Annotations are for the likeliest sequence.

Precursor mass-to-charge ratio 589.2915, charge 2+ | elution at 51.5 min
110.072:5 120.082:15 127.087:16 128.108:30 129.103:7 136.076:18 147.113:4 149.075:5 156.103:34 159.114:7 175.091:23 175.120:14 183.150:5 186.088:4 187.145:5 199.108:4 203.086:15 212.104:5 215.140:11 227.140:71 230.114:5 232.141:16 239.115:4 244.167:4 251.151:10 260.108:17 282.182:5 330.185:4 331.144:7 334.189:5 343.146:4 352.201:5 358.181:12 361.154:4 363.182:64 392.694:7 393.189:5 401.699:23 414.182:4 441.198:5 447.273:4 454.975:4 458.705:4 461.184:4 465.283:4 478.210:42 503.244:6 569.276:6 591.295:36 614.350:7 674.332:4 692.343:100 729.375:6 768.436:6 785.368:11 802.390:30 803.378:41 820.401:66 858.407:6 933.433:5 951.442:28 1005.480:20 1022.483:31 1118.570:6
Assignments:
a1 128.108
b1 156.103
int AM-CO 175.091
y1 175.120
int TL-CO 187.145
int AM 203.086
int QT-H2O 212.104
int TL 215.140
b2 227.140
int QT 230.114
y2 232.141
int MQ 260.108
a3 330.185
int AMQ 331.144
int MQT-H2O 343.146
b3 358.181
int MQT 361.154
y3 363.182
y7-H2O²⁺ 401.699
y4-NH3 461.184
y4 478.210
b5-H2O 569.276
y5 591.295
y6-H2O 674.332
y6 692.343
y7-H2O 802.390
y7-NH3 803.378
y7 820.401
y8-H2O 933.433
y8 951.442
y9 1022.483
Rank 1: [Acetyl]-IAMQTLDMGR 99%
Precursor error: +4.5 ppm
Backbone bonds with an ion: 9 of 9
From protein: Short-chain specific acyl-CoA dehydrogenase, mitochondrial (ACADS, P16219)
Residues whose order the peaks leave open: none

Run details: The material is from Homo sapiens. Proteins were cut into peptides with trypsin. Fragmentation mode: HCD.